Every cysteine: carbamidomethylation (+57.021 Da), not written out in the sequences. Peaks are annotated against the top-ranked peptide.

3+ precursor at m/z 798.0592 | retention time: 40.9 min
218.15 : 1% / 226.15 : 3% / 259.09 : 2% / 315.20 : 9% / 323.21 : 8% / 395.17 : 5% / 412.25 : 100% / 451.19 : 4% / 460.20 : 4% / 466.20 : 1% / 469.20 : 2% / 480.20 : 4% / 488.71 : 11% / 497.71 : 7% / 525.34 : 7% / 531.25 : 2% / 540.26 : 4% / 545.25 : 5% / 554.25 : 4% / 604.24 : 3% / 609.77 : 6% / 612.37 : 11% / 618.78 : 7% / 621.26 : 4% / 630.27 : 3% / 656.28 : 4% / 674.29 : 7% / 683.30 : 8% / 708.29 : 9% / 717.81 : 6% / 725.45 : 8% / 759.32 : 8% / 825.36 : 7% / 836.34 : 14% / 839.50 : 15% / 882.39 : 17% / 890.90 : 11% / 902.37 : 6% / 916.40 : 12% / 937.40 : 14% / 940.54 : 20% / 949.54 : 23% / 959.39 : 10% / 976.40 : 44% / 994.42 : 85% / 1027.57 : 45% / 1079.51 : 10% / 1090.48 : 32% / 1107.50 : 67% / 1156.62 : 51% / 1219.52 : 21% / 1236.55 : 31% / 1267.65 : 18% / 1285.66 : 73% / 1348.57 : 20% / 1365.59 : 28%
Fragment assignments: 218.15: y2 +KA, 315.20: y3 +P, 412.25: y4 +P, 525.34: y5 +L, 612.37: y6 +S, 725.45: y7 +L, 839.50: y8 +N, 940.54: y9 +T, 1027.57: y10 +S, 1156.62: y11 +E, 1285.66: y12 +E, 395.17: b3 +QEH, 621.26: b5 +PE, 708.29: b6 +S, 836.34: b7 +Q, 937.40: b8 +T, 469.20: b8 2+, 994.42: b9 +G, 497.71: b9 2+, 1107.50: b10 +I, 554.25: b10 2+, 1236.55: b11 +E, 618.78: b11 2+, 1365.59: b12 +E, 683.30: b12 2+, 890.90: b16 2+, 1267.65: y12-H2O, 604.24: b5-NH3, 460.20: b8-H2O 2+, 976.40: b9-H2O, 488.71: b9-H2O 2+, 1090.48: b10-NH3, 545.25: b10-H2O 2+, 1219.52: b11-NH3, 609.77: b11-H2O 2+, 1348.57: b12-NH3, 674.29: b12-H2O 2+, 717.81: b13-H2O 2+, 825.36: b15-H2O 2+, 882.39: b16-NH3 2+, 1079.51: a10, 226.15: PK internal, 259.09: EE internal, 323.21: PPK internal, 451.19: HPES internal
Matches:
* QEHPESQTGIEESTNLSLPPKA (prob. 0.99)
Formula: C101H162N28O39
Precursor mass error: +0.2 ppm
From protein: Nucleic acid binding protein (LOC102601596, M1CKN2)
Protein positions: 319-340
Organism: Solanum tuberosum

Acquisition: Sample source (organism): Solanum tuberosum. The study examines how the potato immune regulator StBPA1 controls pattern-recognition receptor signalling and resistance to bacterial wilt and late blight. This run is an in vitro kinase assay in which recombinant GST-StBPA was incubated with the MBP-StBAK1 kinase domain, and phosphorylation sites on StBPA were mapped by LC-MS/MS. The sample: material: recombinant protein (GST-StBPA) in vitro kinase reaction; treatment: MBP-StBAK1 kinase domain. enzyme=trypsin. Which instrument? Q Exactive.